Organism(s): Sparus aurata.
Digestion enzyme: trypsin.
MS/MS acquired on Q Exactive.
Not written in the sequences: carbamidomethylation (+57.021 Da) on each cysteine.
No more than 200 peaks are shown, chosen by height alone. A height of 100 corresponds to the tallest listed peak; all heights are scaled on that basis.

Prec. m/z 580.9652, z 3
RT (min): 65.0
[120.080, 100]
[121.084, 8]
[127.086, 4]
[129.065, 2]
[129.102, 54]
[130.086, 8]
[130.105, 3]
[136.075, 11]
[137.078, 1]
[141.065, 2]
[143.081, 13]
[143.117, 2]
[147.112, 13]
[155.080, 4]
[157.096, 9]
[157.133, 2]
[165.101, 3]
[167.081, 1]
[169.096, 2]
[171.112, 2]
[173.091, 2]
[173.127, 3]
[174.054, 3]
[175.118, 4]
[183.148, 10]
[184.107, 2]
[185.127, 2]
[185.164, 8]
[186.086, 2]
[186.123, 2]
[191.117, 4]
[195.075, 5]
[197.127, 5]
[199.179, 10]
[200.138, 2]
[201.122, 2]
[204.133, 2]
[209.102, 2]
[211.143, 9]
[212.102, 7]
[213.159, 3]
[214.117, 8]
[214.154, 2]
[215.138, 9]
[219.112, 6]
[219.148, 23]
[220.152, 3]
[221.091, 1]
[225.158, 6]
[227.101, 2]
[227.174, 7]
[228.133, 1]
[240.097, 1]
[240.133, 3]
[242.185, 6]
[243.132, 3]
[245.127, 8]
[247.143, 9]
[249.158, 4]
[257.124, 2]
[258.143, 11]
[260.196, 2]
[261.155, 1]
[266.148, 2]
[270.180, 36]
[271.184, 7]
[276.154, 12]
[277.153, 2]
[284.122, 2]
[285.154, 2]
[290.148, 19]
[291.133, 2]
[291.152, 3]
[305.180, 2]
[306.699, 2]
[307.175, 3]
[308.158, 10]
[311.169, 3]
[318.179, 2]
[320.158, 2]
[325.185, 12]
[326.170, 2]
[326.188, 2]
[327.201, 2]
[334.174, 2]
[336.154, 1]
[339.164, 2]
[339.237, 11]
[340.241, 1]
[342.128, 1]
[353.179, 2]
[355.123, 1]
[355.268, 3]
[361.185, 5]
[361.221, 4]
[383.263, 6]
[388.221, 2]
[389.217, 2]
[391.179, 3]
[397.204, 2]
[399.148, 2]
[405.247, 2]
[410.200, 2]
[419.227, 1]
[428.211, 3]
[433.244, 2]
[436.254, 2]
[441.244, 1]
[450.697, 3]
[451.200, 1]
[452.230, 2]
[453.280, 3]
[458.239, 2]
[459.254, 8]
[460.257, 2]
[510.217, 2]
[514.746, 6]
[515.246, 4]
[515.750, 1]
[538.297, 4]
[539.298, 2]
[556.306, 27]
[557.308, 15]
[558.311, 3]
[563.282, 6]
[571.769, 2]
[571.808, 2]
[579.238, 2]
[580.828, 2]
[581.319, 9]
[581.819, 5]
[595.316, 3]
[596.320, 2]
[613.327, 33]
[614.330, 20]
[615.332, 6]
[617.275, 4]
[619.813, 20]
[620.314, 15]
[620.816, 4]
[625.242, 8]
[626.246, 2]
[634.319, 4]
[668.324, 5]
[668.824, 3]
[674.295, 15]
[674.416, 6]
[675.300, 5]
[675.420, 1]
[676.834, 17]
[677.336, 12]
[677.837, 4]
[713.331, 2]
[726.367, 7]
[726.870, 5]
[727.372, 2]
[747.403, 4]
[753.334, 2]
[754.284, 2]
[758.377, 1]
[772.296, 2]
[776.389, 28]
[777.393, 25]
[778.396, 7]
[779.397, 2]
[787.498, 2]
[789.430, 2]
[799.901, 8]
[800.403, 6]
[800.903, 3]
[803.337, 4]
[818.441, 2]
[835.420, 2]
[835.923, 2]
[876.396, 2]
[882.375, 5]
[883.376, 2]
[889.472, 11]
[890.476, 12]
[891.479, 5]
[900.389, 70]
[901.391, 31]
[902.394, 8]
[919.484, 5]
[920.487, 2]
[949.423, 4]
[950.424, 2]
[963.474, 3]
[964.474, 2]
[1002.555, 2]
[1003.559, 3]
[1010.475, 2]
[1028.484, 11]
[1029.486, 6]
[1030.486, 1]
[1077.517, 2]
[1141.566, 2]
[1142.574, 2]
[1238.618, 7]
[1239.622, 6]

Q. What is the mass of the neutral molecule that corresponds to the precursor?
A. From (m/z − 1.00728) × 3 we get 1739.874 Da.

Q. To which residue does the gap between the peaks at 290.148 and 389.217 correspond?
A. The distance between the peaks is 99.069, which fits the residue mass of valine (V), 99.068.

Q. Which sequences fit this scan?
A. AAFVNPLKPEGPEDEK [almost certain]

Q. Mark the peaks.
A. 120.080 = imm(F); 900.389 = y8; 129.102 = y1-H2O; 901.391 = y8 isotope; 619.813 = y11++; 290.148 = b3; 676.834 = y12++; 674.295 = y6; 620.314 = y11++ isotope; 147.112 = y1; 143.081 = b2; 276.154 = y2; 677.336 = y12++ isotope; 325.185 = int. NPL; 1028.484 = y9; 258.143 = y2-H2O; 339.237 = int. PLK; 799.901 = y14++; 130.086 = y1-NH3; 625.242 = int. PEGPED; 121.084 = imm(F) isotope; 902.394 = y8 2nd isotope; 726.367 = y13++; 1238.618 = y11; 1029.486 = y9 isotope; 800.403 = y14++ isotope; 1239.622 = y11 isotope; 514.746 = y9++; 726.870 = y13++ isotope; 668.324 = y12-NH3++; 361.185 = int. FVN; 882.375 = y8-H2O; 675.300 = y6 isotope; 620.816 = y11++ 2nd isotope; 617.275 = y5; 361.221 = a4; 803.337 = y7; 515.246 = y9++ isotope; 677.837 = y12++ 2nd isotope; 450.697 = y8++; 391.179 = y3; 311.169 = int. VNP; 800.903 = y14++ 2nd isotope; 668.824 = y12-NH3++ isotope; 291.152 = b3 isotope; 130.105 = y1-H2O isotope; 453.280 = int. NPLK; 883.376 = y8-H2O isotope; 626.246 = int. PEGPED isotope; 510.217 = int. PEGPE; 1141.566 = y10; 399.148 = int. GPED; 284.122 = int. PEG; 1010.475 = y9-H2O; 389.217 = b4; 458.239 = int. FVNP; 1142.574 = y10 isotope; 835.420 = y15++; 318.179 = int. AFV; 835.923 = y15++ isotope; 326.188 = int. NPL isotope; 727.372 = y13++ 2nd isotope; 1030.486 = y9 2nd isotope; 342.128 = int. PED; 340.241 = int. PLK isotope; 451.200 = y8++ isotope; 515.750 = y9++ 2nd isotope

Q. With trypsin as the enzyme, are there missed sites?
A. Missed sites: 0.

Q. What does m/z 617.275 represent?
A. You are looking at y5 at m/z 617.275, which corresponds to the last 5 residues (PEDEK), charge 1+.

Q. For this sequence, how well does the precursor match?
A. theoretical_mz=580.9649; error=+0.4 ppm.

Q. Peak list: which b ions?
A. b2, b3 and b4.